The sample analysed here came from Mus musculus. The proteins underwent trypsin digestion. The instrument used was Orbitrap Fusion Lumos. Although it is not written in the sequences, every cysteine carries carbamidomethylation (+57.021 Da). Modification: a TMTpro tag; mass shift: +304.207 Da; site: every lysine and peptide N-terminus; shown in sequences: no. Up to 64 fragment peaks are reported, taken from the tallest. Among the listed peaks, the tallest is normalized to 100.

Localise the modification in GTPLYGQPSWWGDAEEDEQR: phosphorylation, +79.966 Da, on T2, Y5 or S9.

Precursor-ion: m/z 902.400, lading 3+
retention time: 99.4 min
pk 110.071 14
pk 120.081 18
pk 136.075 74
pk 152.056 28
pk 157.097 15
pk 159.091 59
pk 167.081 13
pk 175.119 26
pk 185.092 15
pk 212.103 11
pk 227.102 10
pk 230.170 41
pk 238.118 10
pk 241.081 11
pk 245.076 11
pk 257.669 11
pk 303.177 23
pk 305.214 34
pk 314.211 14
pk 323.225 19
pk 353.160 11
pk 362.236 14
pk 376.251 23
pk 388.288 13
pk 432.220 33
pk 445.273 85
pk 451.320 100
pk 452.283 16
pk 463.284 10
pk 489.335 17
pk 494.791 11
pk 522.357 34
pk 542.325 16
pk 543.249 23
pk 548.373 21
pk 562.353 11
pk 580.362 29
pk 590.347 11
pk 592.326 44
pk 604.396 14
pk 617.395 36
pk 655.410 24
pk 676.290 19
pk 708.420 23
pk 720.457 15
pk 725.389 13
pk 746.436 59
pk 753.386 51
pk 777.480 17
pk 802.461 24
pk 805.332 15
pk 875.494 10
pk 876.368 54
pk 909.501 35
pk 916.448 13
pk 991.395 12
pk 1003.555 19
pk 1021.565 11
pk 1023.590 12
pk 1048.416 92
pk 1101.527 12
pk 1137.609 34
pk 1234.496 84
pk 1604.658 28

Localization to T2 is in line with b2 at 543.249 and b4 at 753.386; localization to Y5 is not. The evidence from b2 at 543.249, b4 at 753.386 and y13 at 1604.658 fits T2 and not S9. GT[+79.9663]PLYGQPSWWGDAEEDEQR, with T2 as the site.

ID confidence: very high
Peak identities: {"y9": 1048.416, "b2-H3PO4": 445.273, "y10": 1234.496, "Y immonium": 136.075, "W immonium": 159.091, "y7": 876.368, "b4": 753.386, "tag ion": 305.214, "y3": 432.220, "y13": 1604.658, "y1": 175.119, "b4-H3PO4": 655.410, "y2": 303.177, "b2": 543.249, "y5": 676.290, "b7-H3PO4": 1003.555, "b3-H3PO4": 542.325, "y6": 805.332, "int(PS-CO)": 157.097, "int(PS)": 185.092, "b1": 362.236, "a4": 725.389, "int(PS-H2O)": 167.081, "b5": 916.448, "y8": 991.395, "b7": 1101.527, "int(ED)": 245.076, "b6-H3PO4": 875.494}